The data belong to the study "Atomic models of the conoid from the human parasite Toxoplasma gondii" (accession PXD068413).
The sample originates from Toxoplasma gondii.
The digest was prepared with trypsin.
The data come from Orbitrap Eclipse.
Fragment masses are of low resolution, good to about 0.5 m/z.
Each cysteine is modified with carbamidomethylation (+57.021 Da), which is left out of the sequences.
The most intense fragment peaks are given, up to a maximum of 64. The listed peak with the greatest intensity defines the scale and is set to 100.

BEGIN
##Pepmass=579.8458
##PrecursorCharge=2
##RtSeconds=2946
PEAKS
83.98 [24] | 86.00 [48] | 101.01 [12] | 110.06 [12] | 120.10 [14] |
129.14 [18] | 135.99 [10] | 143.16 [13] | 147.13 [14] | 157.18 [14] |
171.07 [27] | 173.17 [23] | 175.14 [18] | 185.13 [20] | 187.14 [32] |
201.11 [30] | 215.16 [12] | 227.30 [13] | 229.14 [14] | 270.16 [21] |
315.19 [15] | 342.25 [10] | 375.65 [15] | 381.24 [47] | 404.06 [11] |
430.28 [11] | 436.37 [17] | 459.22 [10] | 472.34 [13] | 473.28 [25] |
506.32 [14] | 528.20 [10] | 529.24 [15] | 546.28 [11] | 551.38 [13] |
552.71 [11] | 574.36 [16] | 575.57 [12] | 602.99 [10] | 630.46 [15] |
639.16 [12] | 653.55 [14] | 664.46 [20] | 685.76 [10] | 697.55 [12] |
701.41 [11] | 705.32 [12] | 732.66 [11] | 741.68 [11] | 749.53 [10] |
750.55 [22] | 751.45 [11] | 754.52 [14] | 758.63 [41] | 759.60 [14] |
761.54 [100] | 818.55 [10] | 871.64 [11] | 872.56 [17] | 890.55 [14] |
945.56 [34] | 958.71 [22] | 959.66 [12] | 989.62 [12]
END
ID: VTSLGATVALAR, confident, 99%
PTMs: none
Precursor mass error: +0.2 ppm
Intensity explained: 30%
Bonds covered: 6 of 11
Species: Toxoplasma gondii
Observed mass: 1157.677 Da
Residues the ladder does not order: V1-T2, A6-V8, A9-A11
Fragment assignments:
m/z 86.00: Imm-L/I
m/z 157.18: y_1-H2O
m/z 173.17: a_2
m/z 175.14: y_1
m/z 201.11: b_2
m/z 229.14: y_2-NH3
m/z 270.16: b_3-H2O
m/z 342.25: y_3-NH3 or y_7-H2O^2
m/z 430.28: y_4
m/z 436.37: y_9^2
m/z 529.24: b_6 or y_5
m/z 630.46: y_6 or b_7
m/z 701.41: y_7
m/z 758.63: y_8
m/z 759.60: y_8 isotope
m/z 871.64: y_9
m/z 958.71: y_10
m/z 959.66: y_10 isotope